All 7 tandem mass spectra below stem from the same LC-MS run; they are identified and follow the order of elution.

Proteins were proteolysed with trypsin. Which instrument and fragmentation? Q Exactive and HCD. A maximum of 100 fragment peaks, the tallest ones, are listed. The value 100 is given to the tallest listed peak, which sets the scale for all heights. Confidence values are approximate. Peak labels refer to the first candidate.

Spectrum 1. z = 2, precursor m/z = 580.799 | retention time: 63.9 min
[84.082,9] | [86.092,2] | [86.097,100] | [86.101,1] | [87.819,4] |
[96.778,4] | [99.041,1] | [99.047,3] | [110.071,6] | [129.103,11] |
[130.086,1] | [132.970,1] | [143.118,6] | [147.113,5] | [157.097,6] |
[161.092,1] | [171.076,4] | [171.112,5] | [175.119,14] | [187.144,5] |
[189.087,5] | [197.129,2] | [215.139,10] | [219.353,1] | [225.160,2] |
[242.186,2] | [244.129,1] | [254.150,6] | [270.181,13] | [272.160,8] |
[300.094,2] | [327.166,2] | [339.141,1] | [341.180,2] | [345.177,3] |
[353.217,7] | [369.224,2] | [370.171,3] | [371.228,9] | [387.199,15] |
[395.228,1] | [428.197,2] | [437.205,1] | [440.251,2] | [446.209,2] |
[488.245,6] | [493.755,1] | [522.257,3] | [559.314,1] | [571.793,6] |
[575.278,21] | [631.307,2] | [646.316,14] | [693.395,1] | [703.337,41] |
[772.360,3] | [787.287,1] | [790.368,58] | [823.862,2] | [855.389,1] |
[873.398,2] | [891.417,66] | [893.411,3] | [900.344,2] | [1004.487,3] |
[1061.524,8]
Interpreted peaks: 175.12 y(1), 387.20 y(3), 488.25 y(4), 575.28 y(5), 646.32 y(6), 703.34 y(7), 790.37 y(8), 891.42 y(9), 446.21 y(9)²⁺, 1061.52 y(11), 157.10 b(2), 270.18 b(3), 371.23 b(4), 370.17 y(3)-NH3, 772.36 y(8)-H2O, 873.40 y(9)-H2O, 437.21 y(9)-H2O²⁺, 522.26 y(11)-H2O²⁺, 353.22 b(4)-H2O, 440.25 b(5)-H2O, 129.10 a(2), 242.19 a(3), 571.79 p-H2O²⁺, 143.12 int GI-CO, 161.09 int TS-CO, 171.08 int TS-H2O, 171.11 int GI, 187.14 int IT-CO, 189.09 int TS, 197.13 int IT-H2O, 215.14 int IT, 254.15 int GIT-H2O, 272.16 int GIT, 86.10 imm(L/I)
Candidate: VGITSGASTPDR, probability 99%
Calculated mass: 1159.5833 Da

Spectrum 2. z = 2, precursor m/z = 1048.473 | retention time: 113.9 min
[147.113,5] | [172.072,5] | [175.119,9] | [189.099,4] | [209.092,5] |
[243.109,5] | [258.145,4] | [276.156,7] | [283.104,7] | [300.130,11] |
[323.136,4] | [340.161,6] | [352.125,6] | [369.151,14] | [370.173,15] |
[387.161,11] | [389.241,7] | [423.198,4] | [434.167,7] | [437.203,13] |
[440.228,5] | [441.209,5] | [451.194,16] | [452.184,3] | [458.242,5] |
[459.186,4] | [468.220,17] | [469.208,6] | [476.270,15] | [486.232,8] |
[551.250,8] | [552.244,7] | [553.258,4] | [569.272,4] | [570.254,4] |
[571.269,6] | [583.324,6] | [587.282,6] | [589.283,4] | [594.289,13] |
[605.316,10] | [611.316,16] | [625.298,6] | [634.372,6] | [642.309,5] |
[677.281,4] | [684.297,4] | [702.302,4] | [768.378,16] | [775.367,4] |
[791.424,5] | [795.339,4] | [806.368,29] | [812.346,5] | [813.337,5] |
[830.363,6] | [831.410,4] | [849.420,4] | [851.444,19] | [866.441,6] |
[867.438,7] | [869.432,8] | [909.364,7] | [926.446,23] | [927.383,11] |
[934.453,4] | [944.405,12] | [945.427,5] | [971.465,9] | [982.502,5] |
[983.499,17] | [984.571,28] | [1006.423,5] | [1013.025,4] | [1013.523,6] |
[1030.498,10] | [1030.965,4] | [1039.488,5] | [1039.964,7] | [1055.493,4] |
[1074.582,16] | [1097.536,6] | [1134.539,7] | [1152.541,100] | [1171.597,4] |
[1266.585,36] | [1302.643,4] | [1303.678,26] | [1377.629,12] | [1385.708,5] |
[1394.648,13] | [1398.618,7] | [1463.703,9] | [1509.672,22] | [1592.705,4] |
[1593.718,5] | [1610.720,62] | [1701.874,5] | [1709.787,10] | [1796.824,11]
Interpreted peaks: 147.11 y(1), 276.16 y(2), 389.24 y(3), 476.27 y(4), 605.32 y(5), 768.38 y(6), 869.43 y(7), 926.45 y(8), 1055.49 y(9), 1152.54 y(10), 1266.59 y(11), 1394.65 y(12), 1509.67 y(13), 1610.72 y(14), 1709.79 y(15), 387.16 b(4), 486.23 b(5), 587.28 b(6), 702.30 b(7), 830.36 b(8), 944.41 b(9), 258.15 y(2)-H2O, 1134.54 y(10)-H2O, 1377.63 y(12)-NH3, 1592.71 y(14)-H2O, 369.15 b(4)-H2O, 468.22 b(5)-H2O, 469.21 b(5)-NH3, 569.27 b(6)-H2O, 570.25 b(6)-NH3, 684.30 b(7)-H2O, 812.35 b(8)-H2O, 813.34 b(8)-NH3, 927.38 b(9)-NH3, 458.24 a(5), 1039.96 p-NH3²⁺, 243.11 int QN, 340.16 int QNP, 459.19 int TDQN, 677.28 int PEGTYE, 1593.72 y(14)-H2O iso1
Candidate: GSQNVTDQNPEGTYESLEK, probability 99%
Calculated mass: 2094.9342 Da

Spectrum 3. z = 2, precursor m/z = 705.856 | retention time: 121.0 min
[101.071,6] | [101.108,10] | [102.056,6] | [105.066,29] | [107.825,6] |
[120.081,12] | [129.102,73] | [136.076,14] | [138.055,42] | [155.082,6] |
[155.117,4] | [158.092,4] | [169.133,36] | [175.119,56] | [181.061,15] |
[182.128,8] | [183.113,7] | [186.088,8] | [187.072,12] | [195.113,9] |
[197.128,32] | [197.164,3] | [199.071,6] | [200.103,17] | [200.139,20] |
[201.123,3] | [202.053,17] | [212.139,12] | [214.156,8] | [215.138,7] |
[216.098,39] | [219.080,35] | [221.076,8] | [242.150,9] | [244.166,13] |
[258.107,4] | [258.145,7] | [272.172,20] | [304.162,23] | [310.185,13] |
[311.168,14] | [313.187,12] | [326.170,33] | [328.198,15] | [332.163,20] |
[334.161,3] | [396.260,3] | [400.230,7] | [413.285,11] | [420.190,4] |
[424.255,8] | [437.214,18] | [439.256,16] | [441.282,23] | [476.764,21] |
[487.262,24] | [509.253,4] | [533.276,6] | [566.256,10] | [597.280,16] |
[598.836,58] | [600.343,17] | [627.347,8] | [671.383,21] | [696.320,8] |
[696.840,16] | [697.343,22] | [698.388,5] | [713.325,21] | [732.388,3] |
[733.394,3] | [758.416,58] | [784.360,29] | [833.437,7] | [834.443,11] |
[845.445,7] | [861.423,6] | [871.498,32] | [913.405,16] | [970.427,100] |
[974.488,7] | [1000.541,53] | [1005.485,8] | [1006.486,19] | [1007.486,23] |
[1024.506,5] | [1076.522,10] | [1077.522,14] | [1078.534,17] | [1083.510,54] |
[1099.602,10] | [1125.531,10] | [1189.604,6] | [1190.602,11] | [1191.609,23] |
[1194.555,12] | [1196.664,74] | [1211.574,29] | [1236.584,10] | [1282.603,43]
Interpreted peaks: 175.12 y(1), 437.21 y(3), 566.26 y(4), 713.33 y(5), 784.36 y(6), 913.41 y(7), 970.43 y(8), 1083.51 y(9), 1211.57 y(10), 1282.60 y(11), 200.14 b(2), 328.20 b(3), 441.28 b(4), 627.35 b(6), 698.39 b(7), 845.45 b(8), 974.49 b(9), 1236.58 b(11), 158.09 y(1)-NH3, 420.19 y(3)-NH3, 597.28 y(10)-H2O²⁺, 182.13 b(2)-H2O, 183.11 b(2)-NH3, 310.19 b(3)-H2O, 311.17 b(3)-NH3, 424.26 b(4)-NH3, 101.11 a(1), 413.29 a(4), 697.34 p-NH3²⁺, 258.11 int GEA, 313.19 int AQL, 101.07 imm(Q), 102.06 imm(E), 120.08 imm(F)
Candidate: KAQLGEAFEFDR, probability 99%
Calculated mass: 1409.6939 Da

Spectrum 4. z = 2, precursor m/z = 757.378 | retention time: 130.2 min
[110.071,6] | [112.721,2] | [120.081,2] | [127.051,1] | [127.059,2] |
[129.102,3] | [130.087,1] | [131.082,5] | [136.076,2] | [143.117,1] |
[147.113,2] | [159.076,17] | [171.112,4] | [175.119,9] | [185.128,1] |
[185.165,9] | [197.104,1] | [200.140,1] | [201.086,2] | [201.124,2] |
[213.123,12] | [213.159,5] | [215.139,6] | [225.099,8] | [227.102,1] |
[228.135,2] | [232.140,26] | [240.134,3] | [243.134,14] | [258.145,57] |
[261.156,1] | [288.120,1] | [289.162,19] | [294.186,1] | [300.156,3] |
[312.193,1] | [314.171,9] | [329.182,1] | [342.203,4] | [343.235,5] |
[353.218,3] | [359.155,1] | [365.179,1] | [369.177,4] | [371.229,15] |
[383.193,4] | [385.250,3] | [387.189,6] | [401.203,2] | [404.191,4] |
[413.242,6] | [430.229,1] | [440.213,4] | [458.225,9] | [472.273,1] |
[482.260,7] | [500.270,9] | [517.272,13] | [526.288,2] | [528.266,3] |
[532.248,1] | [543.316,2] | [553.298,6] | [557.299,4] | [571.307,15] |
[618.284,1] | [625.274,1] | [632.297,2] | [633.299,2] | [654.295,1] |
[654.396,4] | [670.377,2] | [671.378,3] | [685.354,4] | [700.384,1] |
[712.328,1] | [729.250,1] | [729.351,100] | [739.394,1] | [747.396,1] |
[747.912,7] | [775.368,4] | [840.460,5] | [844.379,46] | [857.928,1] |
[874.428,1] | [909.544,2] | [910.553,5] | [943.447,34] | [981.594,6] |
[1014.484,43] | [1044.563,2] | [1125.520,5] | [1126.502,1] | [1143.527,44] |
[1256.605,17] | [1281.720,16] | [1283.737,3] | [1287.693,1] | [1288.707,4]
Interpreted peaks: 175.12 y(1), 289.16 y(2), 404.19 y(3), 517.27 y(4), 632.30 y(5), 729.35 y(6), 844.38 y(7), 943.45 y(8), 1014.48 y(9), 1143.53 y(10), 1256.61 y(11), 159.08 b(2), 258.15 b(3), 371.23 b(4), 500.27 b(5), 571.31 b(6), 670.38 b(7), 712.33 y(6)-NH3, 1125.52 y(10)-H2O, 1126.50 y(10)-NH3, 240.13 b(3)-H2O, 353.22 b(4)-H2O, 482.26 b(5)-H2O, 553.30 b(6)-H2O, 131.08 a(2), 343.24 a(4), 472.27 a(5), 543.32 a(6), 143.12 int AV-CO, 171.11 int AV, 185.17 int VI-CO, 201.09 int EA, 213.16 int VI, 215.14 int IE-CO, 243.13 int IE, 300.16 int EAV, 314.17 int IEA, 342.20 int VIE, 383.19 int AVDP, 413.24 int AVIE
Candidate: SAVIEAVDPDLDNR, probability 99%
Calculated mass: 1512.7420 Da

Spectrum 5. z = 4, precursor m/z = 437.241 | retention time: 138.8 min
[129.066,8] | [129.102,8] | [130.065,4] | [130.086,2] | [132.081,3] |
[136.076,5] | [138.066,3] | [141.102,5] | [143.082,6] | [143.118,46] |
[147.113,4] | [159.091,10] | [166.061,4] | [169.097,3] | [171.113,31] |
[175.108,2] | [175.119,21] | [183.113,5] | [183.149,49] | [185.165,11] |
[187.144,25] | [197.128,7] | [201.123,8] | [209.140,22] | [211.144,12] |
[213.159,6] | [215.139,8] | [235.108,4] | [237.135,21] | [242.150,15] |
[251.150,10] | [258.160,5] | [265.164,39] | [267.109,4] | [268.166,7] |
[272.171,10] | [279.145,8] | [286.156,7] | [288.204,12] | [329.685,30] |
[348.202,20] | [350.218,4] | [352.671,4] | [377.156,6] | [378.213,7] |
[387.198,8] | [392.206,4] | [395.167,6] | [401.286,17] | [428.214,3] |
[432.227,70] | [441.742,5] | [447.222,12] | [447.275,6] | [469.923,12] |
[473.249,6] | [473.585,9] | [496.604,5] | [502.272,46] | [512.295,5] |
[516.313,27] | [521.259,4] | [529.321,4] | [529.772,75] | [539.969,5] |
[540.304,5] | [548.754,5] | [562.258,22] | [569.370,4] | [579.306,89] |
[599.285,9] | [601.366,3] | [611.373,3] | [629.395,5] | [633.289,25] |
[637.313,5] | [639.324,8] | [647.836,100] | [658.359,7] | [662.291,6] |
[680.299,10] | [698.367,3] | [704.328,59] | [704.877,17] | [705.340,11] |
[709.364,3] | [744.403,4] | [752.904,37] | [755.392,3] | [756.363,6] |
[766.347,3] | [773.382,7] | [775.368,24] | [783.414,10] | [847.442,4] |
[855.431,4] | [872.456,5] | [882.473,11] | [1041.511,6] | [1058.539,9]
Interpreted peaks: 175.12 y(1), 272.17 y(2), 529.32 y(4), 265.16 y(4)²⁺, 658.36 y(5), 329.69 y(5)²⁺, 387.20 y(6)²⁺, 872.46 y(7), 1058.54 y(8), 529.77 y(8)²⁺, 579.31 y(9)²⁺, 647.84 y(10)²⁺, 432.23 y(10)³⁺, 469.92 y(11)³⁺, 752.90 y(12)²⁺, 502.27 y(12)³⁺, 539.97 y(13)³⁺, 129.07 b(2), 242.15 b(3), 512.30 y(4)-NH3, 756.36 y(6)-NH3, 855.43 y(7)-NH3, 428.21 y(7)-NH3²⁺, 1041.51 y(8)-NH3, 521.26 y(8)-NH3²⁺, 639.32 y(10)-NH3²⁺, 143.12 int GL-CO, 171.11 int GL, 183.15 int LP-CO, 209.14 int HV-CO, 211.14 int LP, 237.14 int HV, 251.15 int IH, 258.16 int TR, 268.17 int GLP, 286.16 int VW, 348.20 int PIH, 350.22 int IHV, 447.28 int PIHV, 159.09 imm(W), 540.30 y(13)³⁺ iso1
Candidate: AGLPIHVWVDETRPR, probability 99%
Calculated mass: 1744.9373 Da

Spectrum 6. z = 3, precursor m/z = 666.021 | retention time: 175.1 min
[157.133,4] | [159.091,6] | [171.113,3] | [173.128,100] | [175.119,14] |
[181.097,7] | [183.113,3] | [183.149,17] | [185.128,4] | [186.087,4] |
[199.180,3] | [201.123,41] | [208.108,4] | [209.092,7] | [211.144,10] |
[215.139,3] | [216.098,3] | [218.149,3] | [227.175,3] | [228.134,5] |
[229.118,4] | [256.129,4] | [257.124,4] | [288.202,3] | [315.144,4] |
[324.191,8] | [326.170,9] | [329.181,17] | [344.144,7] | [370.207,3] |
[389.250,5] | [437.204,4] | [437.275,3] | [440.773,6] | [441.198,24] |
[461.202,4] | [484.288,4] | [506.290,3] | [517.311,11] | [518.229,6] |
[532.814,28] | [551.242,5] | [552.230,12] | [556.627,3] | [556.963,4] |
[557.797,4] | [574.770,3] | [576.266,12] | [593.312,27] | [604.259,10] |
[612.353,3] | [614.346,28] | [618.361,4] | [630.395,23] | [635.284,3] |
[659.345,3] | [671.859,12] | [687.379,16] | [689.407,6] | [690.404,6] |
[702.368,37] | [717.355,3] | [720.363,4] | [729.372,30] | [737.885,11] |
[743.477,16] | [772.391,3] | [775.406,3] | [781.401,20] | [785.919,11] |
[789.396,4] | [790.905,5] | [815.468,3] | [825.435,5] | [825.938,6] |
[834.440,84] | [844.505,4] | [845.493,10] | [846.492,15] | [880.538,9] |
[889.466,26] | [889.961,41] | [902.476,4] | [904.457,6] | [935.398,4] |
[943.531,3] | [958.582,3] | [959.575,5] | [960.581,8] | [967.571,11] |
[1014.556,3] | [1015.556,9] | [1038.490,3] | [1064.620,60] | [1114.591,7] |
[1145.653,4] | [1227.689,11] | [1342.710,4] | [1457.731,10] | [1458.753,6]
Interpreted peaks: 175.12 y(1), 288.20 y(2), 389.25 y(3), 517.31 y(4), 630.40 y(5), 743.48 y(6), 880.54 y(7), 440.77 y(7)²⁺, 967.57 y(8), 484.29 y(8)²⁺, 1064.62 y(9), 532.81 y(9)²⁺, 1227.69 y(10), 614.35 y(10)²⁺, 1342.71 y(11), 671.86 y(11)²⁺, 1457.73 y(12), 729.37 y(12)²⁺, 785.92 y(13)²⁺, 834.44 y(14)²⁺, 556.63 y(14)³⁺, 201.12 b(2), 329.18 b(3), 720.36 y(12)-H2O²⁺, 825.44 y(14)-H2O²⁺, 889.47 y(15)-H2O²⁺, 889.96 y(15)-NH3²⁺, 183.11 b(2)-H2O, 902.48 b(16)-H2O²⁺, 173.13 a(2), 183.15 int PI-CO, 199.18 int LL-CO, 211.14 int PI, 215.14 int TL, 227.18 int LL, 228.13 int VQ, 229.12 int ID, 326.17 int PID, 344.14 int IDD, 441.20 int PIDD, 604.26 int PIDDY, 556.96 y(14)³⁺ iso1, 825.94 y(14)-H2O²⁺ iso1, 1458.75 y(12) iso1
Candidate: TVQPIDDYPSHLLQTLR, probability 99%
Calculated mass: 1995.0425 Da

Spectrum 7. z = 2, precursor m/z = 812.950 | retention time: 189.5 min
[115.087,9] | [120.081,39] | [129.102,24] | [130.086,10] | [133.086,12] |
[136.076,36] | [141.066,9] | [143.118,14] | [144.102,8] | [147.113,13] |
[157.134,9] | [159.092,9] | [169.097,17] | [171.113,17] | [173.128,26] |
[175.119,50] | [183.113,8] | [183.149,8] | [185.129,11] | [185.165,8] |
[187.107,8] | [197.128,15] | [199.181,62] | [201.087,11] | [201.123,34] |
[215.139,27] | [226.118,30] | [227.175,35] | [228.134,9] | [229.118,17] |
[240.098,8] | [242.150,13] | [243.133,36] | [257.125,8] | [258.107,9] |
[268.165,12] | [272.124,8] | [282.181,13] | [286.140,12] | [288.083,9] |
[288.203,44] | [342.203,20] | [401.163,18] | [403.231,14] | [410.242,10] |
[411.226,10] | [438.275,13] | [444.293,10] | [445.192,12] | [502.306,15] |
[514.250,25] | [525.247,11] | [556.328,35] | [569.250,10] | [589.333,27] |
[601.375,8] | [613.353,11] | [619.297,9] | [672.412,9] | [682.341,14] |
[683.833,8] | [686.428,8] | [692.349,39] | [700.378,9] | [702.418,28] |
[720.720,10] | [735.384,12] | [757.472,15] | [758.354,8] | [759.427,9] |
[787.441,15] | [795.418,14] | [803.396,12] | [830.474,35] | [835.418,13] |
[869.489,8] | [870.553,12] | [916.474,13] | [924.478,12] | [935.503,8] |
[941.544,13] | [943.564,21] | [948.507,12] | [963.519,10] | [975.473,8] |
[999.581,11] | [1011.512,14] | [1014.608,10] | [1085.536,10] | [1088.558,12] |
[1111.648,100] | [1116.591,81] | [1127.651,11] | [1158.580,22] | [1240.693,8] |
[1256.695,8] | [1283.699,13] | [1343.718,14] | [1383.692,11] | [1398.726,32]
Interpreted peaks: 175.12 y(1), 288.20 y(2), 403.23 y(3), 589.33 y(5), 702.42 y(6), 830.47 y(7), 943.56 y(8), 1111.65 y(10), 556.33 y(10)²⁺, 1283.70 y(12), 1398.73 y(13), 227.18 b(2), 342.20 b(3), 514.25 b(5), 682.34 b(7), 795.42 b(8), 199.18 a(2), 282.18 int PAL, 286.14 int LDG, 288.08 int DGD, 401.16 int LDGD, 410.24 int PALQ
Candidate: LLDGDPALQLSVDLR, probability 99%
Calculated mass: 1623.8832 Da